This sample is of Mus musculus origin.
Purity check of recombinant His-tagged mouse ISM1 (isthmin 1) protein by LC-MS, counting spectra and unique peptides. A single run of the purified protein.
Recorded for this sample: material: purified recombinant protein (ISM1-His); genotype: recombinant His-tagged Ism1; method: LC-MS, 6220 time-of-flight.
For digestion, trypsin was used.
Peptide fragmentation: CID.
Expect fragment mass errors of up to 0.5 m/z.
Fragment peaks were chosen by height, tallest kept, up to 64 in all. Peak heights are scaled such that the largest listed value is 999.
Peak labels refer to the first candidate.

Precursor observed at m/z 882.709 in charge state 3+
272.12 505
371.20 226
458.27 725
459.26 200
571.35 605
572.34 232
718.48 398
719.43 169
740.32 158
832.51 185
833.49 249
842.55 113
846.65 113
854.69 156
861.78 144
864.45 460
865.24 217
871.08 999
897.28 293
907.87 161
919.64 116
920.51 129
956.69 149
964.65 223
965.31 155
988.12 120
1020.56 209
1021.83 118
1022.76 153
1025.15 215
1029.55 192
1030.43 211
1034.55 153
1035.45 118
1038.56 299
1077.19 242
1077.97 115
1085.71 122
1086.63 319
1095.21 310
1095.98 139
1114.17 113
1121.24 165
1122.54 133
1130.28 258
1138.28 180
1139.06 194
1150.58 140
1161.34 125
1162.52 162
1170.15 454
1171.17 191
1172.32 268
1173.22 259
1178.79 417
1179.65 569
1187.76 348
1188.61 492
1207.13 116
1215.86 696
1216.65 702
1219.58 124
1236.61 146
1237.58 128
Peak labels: {"y2+": 272.12, "y3+": 371.20, "y4+": 458.27, "y4+ iso1": 459.26, "y5+": 571.35, "y5+ iso1": 572.34, "y6+": 718.48, "y6+ iso1": 719.43, "b14-H2O++": 740.32, "y7+": 832.51, "b16++": 864.45, "b17++": 907.87, "y8+": 919.64, "b18++": 965.31, "b19-H2O++": 1029.55, "y9+": 1034.55, "y9+ iso1": 1035.45, "b19++": 1038.56, "y19++": 1086.63, "b20++": 1095.21, "b22++": 1187.76, "y22-H2O++": 1207.13, "y22++": 1215.86, "y11-NH3+": 1219.58, "y11+": 1236.61, "y11+ iso1": 1237.58}
Peptide call: TNSGDQ[-17.0265]DDKYDSTSDDSNFLSVPR
Confidence: 45%
Other possibilities: none of these (confidence 55%)
Precursor neutral mass: 2645.105 Da